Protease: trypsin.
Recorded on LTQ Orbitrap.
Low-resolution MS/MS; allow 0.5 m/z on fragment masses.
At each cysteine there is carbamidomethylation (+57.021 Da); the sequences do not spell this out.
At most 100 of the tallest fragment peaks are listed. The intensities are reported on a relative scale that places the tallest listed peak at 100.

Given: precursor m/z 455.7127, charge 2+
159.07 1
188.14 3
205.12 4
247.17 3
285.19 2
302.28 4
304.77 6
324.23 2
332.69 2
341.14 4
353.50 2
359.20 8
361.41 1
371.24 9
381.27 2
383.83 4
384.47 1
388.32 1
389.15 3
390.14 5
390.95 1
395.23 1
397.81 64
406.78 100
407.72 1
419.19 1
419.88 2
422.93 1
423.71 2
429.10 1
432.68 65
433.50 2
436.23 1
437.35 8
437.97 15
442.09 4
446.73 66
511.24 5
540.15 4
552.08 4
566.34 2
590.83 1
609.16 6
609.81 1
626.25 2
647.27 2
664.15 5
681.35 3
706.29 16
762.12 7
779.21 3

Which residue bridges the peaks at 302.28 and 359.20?
The peaks are 56.92 apart, matching glycine (G) with residue mass 57.02.

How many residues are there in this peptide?
Peptide length = 7 residues.

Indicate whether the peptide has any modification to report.
Yes, the peptide bears phosphorylation on T4.

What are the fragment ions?
205.12 y1 +W
302.28 y2 +P
359.20 y3 +G
540.15 y4 +T(+79.97)
371.24 b3 +RTL
609.16 b5 +T(+79.97)G
706.29 b6 +P
341.14 y3-H2O
442.09 y4-H3PO4
511.24 b5-H3PO4
304.77 b6-H3PO4²⁺
406.78 prec-H3PO4²⁺
446.73 prec-H2O²⁺

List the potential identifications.
RTLT(+79.97)GPW [95%]

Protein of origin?
ABSCISIC ACID-INSENSITIVE 5-like protein 4 (ABF1, Q9M7Q5), residues 386 to 392; number of other genes with the same peptide: 6.

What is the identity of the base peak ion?
Assignment for m/z 406.78: prec-H3PO4²⁺, i.e. the whole peptide after loss of phosphoric acid.

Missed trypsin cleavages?
Missed cleavages: 1; C-terminal to R1.